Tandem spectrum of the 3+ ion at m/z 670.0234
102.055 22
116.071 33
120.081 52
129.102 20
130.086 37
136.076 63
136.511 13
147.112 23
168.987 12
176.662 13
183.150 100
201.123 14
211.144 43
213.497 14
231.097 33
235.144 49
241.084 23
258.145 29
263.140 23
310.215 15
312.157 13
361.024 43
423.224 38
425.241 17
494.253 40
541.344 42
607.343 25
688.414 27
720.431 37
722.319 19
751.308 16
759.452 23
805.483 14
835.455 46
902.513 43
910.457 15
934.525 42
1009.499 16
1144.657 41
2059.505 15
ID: YVETEELPLVDLLAFEK
P(correct): 0.99
Alternative assignments: none
Chemical formula: C94H146N18O30 | Matched intensity: 66% | Bond coverage: 10 of 16 | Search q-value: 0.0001 | Protein: DNA polymerase III subunit alpha (dnaE, O34623) | Location: 900-916 | Protein's organism: Bacillus subtilis | Observed mass: 2007.048 Da | Residues the ladder does not order: Y1-V2, E3-E6, P8-L9, F15-E16
Matched peaks: int. LP-CO 183.150, immonium Y 136.076, immonium F 120.081, a2 235.144, y7 835.455, int. LP 211.144, y8 934.525, y10 1144.657, y4 494.253, y3 423.224, y6 720.431, y1-NH3 130.086, int. ET 231.097, y2-H2O 258.145, y5 607.343, b2 263.140, y1 147.112, immonium E 102.055, y1-H2O 129.102, int. PLVD 425.241, b6 751.308

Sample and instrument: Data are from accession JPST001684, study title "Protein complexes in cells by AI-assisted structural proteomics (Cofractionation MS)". The sample was obtained from Bacillus subtilis subsp. subtilis str. 168. Sample conditions: strain: 168. Digest: trypsin. The instrument in this experiment was Q Exactive.